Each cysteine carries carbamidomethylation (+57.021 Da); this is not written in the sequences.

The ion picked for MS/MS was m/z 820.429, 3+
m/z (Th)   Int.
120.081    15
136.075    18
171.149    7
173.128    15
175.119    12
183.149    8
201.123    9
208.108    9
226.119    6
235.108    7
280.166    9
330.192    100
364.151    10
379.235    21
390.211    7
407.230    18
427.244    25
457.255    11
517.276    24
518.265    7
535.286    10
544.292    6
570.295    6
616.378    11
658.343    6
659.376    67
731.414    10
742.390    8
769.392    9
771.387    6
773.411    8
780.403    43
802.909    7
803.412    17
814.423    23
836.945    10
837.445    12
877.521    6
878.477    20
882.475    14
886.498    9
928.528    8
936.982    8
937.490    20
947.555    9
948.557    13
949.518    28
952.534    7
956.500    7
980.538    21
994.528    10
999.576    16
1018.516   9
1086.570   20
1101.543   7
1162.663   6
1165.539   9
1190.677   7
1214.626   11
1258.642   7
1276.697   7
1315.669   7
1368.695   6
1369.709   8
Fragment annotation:
175.12	y1
390.21	y4
616.38	y6
731.41	y7
878.48	y8
949.52	y9
1086.57	y10
1214.63	y11
1315.67	y12
780.40	y14++
836.95	y15++
936.98	y17++
1018.52	y18++
226.12	b2
771.39	y14-H2O++
208.11	b2-H2O
407.23	b4-NH3
570.30	b5-NH3
769.39	b7-H2O
882.48	b8-H2O
814.42	precursor-H2O+++
364.15	int(YAE)
120.08	imm. F
136.08	imm. Y
837.45	y15++ 13C
Putative peptide: QPVVYAELPFTQHAFDLLGSAR (very strong)
Matched intensity: 38% | Backbone bonds with an ion: 14 of 21 | Source protein: Probable carboxylic ester hydrolase LipM (lipM, Q50681) | Position in protein: 378-399 | Organism: Mycobacterium tuberculosis | Residues whose order the peaks leave open: Q1-P2, A6-E7, P9-F10, G19-A21

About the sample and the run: The sample was obtained from Mycobacterium tuberculosis H37Rv. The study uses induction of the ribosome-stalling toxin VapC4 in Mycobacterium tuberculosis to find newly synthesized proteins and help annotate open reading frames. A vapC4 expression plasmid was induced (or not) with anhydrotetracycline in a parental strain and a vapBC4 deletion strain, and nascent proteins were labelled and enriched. Digestion: trypsin. Acquisition instrument: Orbitrap Eclipse.